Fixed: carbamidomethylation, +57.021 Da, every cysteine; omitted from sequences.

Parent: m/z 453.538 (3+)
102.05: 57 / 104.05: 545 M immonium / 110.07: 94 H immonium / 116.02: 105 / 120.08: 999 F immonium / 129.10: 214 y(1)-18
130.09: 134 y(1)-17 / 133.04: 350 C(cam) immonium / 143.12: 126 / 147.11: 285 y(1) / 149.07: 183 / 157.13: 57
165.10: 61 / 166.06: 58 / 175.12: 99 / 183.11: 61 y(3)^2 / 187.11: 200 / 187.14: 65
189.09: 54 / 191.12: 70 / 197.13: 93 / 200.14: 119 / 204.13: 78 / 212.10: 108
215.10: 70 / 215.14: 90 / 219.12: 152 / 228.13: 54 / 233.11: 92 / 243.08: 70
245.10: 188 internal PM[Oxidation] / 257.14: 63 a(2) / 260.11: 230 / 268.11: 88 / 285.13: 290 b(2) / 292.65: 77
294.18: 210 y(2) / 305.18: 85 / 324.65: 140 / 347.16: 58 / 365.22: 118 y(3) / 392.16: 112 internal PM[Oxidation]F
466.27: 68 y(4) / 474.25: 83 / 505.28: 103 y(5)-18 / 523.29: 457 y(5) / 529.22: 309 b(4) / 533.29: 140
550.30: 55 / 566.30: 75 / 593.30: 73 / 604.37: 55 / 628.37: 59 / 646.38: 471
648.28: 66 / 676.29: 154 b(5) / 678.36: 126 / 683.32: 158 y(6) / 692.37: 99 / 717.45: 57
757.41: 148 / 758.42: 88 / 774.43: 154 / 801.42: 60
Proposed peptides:
1) FHPM[Oxidation]FCGTAFK: 99%
Modified residues: oxidation on M4
Formula: C63H87N15O15S2
Matched intensity: 52%
Residues the ladder does not order: F1-H2, P3-M4
Probably co-isolated: MQIDLTGK [z=2] - y(2) 204.13, b(2) 260.11, y(3) 305.18, y(5) 533.29, y(6) 646.38, y(7) 774.43

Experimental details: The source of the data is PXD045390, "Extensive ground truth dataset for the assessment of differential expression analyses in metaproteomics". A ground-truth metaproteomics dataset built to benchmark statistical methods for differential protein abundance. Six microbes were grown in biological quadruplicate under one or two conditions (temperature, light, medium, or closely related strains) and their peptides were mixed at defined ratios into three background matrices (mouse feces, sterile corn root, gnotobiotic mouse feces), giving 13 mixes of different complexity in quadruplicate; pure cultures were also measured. Protease for the digest: trypsin. Spectra from Orbitrap Exploris 480, fragmentation method HCD.